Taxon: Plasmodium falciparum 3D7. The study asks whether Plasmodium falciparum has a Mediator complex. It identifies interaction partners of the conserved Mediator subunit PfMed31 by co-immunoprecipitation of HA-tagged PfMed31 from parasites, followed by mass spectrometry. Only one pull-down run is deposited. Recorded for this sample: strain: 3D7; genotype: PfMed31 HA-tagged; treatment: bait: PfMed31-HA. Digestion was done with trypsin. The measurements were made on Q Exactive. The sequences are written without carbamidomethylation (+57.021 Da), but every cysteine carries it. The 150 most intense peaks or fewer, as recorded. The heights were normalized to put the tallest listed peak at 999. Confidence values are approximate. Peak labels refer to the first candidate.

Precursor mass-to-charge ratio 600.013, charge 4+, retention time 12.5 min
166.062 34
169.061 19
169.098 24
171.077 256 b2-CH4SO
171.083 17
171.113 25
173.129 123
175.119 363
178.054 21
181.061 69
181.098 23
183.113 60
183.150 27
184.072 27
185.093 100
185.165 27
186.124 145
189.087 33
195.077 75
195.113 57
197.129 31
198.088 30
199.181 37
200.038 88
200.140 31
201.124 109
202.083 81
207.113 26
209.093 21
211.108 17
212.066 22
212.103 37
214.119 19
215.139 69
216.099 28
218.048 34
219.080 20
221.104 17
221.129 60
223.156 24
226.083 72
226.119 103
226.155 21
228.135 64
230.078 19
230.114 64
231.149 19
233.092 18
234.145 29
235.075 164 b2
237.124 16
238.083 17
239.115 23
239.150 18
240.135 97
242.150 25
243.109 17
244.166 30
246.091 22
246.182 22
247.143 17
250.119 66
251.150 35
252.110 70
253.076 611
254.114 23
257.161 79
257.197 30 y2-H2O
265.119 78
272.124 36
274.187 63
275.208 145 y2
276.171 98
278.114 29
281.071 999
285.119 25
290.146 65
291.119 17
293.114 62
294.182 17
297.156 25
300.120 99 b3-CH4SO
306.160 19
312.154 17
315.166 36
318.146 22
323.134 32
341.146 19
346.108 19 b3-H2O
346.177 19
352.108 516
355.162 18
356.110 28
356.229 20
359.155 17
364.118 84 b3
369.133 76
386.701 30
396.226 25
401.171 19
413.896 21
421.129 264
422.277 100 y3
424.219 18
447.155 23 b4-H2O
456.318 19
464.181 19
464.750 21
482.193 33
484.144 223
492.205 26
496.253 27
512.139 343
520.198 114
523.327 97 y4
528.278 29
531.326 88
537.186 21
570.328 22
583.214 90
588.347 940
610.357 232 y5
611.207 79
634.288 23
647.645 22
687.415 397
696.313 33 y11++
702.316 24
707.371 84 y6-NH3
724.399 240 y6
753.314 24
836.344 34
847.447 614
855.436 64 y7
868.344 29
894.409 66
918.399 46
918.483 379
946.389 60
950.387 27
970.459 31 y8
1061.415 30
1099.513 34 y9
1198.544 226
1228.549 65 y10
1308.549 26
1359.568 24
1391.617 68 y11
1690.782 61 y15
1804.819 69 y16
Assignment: SM(+15.99)ETQNGGGKYEEDMNSTFKK
Match confidence: 0.90
Competing matches: none found
Modifications: oxidation on M2; Molecular formula: C98H153N27O39S2; Matched intensity: 16%; Cleavages seen: 14 of 20; From protein: Mediator of RNA polymerase II transcription subunit 14 (PF3D7_0709300, Q8IBZ6)